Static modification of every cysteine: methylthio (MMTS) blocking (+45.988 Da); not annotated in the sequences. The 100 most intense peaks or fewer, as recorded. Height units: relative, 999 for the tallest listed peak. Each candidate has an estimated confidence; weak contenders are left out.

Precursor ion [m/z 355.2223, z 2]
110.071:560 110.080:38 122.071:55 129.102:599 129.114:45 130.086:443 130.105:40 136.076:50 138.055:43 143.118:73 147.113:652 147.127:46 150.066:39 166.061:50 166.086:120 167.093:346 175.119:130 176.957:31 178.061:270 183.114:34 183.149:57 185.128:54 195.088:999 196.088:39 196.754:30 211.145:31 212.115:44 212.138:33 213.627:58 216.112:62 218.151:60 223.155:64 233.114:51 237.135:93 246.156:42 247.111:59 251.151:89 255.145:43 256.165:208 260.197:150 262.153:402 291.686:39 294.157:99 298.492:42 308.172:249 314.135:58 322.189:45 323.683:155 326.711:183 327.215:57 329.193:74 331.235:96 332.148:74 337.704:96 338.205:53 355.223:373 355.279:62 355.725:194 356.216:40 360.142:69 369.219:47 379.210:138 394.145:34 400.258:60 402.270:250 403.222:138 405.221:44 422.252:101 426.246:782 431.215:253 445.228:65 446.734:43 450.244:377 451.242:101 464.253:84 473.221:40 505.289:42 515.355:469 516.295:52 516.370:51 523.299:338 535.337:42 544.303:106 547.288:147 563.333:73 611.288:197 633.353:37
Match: GHIAALK
Estimated confidence: very strong
Next best: none close
PTMs: none | Elemental formula: C32H56N10O8 | Theoretical neutral mass: 708.4283 Da | Intensity explained: 55% | Backbone bonds with an ion: 6 of 6 | Taxon: Rattus norvegicus | Precursor neutral mass: 708.430 Da
Labelled peaks:
147.113,y1
260.197,y2
331.235,y3
402.270,y4
515.355,y5
326.711,y6++
195.088,b2
308.172,b3
379.210,b4
450.244,b5
563.333,b6
129.102,y1-H2O
130.086,y1-NH3
167.093,a2
422.252,a5
535.337,a6
355.223,p++
185.128,int IA
223.155,int HI-CO
251.151,int HI
256.165,int IAA
322.189,int HIA
110.071,immonium H
130.105,y1-H2O isotope
327.215,y6++ isotope
355.725,p++ isotope

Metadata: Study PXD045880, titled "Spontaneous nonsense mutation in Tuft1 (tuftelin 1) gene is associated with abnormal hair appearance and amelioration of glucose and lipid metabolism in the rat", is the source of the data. In terms of species, the sample is from Rattus norvegicus. Digest: trypsin. Instrument: Orbitrap Exploris 480; fragmentation: HCD.